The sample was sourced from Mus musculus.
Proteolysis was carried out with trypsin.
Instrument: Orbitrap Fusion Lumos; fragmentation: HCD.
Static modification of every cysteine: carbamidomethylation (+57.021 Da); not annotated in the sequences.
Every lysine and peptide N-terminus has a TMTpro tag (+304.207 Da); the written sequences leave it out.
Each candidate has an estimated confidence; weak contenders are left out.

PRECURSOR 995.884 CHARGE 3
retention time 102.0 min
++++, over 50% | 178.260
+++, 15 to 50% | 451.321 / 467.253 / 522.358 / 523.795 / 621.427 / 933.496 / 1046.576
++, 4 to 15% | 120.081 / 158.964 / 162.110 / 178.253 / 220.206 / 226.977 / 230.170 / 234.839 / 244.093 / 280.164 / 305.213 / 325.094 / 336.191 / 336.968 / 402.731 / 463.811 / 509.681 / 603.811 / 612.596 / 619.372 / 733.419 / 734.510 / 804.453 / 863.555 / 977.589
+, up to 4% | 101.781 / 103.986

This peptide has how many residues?
21 residues in total.

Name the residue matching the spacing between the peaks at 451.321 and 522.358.
Subtraction gives 71.037, which matches the residue mass of alanine (A) (71.037).

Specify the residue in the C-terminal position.
The residue is lysine (K).

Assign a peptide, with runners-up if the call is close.
NLSNAEICSVFLLDQNELVAK
Match probability: 99%
Alternative assignments: none found

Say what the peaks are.
m/z 451.321: y1+
m/z 522.358: y2+
m/z 621.427: y3+
m/z 734.510: y4+
m/z 863.555: y5+
m/z 977.589: y6+
m/z 619.372: b3+
m/z 733.419: b4+
m/z 804.453: b5+
m/z 933.496: b6+
m/z 1046.576: b7+
m/z 244.093: DQ internal
m/z 120.081: immonium F
m/z 305.213: cleaved tag

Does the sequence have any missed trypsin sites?
No site was missed.

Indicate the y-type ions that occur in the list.
y1, y2, y3, y4, y5 and y6.